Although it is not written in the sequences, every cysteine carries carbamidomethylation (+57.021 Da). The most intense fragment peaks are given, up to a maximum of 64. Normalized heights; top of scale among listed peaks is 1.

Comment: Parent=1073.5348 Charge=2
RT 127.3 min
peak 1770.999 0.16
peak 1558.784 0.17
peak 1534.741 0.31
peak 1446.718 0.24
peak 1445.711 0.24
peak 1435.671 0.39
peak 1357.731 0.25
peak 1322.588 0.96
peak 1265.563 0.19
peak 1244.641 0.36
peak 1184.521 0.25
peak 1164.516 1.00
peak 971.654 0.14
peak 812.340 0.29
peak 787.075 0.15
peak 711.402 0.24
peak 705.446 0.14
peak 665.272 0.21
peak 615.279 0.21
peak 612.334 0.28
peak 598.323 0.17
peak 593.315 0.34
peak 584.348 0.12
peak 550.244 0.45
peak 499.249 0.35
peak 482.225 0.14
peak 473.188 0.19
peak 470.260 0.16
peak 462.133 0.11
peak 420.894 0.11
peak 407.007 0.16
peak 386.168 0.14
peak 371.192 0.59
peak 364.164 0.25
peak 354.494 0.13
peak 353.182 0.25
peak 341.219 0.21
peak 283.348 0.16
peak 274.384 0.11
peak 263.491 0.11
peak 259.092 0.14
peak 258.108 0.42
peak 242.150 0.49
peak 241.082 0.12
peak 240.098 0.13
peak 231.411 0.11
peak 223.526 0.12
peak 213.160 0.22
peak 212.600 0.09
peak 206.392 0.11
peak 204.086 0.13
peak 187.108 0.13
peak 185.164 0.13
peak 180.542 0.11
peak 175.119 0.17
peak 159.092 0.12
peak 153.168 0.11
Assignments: immonium W 159.092, int(IV-CO) 185.164, y2-NH3 187.108, int(IV) 213.160, int(QE-H2O) 240.098, b2 242.150, int(QE) 258.108, int(QIV) 341.219, b3-H2O 353.182, y3 364.164, b3 371.192, int(QEQ) 386.168, int(EQIV) 470.260, b4-NH3 482.225, b4 499.249, y4 550.244, b5 612.334, int(PGTMLD) 615.279, y5 665.272, b6 711.402, y10 1164.516, y11 1265.563, y12 1322.588, y13 1435.671, y14 1534.741
Potential peptides:
1) LQEQIVIGTPGTMLDWCGK | very high, 99%
Calculated mass: 2145.0598 Da
Precursor error: -2.2 ppm
Intensity explained: 60%
Bond coverage: 11 of 18
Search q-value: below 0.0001
From protein: RNA helicase (DDX19B, E6ZFF1)
Measured neutral mass: 2145.055 Da
Residues the ladder does not order: L1-Q2, P10-L14, C17-K19

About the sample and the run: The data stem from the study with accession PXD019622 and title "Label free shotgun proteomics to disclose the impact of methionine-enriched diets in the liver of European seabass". Sample from Dicentrarchus labrax. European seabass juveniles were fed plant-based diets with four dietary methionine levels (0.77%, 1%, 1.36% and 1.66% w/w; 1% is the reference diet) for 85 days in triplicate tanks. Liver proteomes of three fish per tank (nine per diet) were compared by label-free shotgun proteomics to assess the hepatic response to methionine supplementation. Recorded for this sample: material: liver; time: 85 days of feeding. Protease for the digest: trypsin. Recorded on Q Exactive.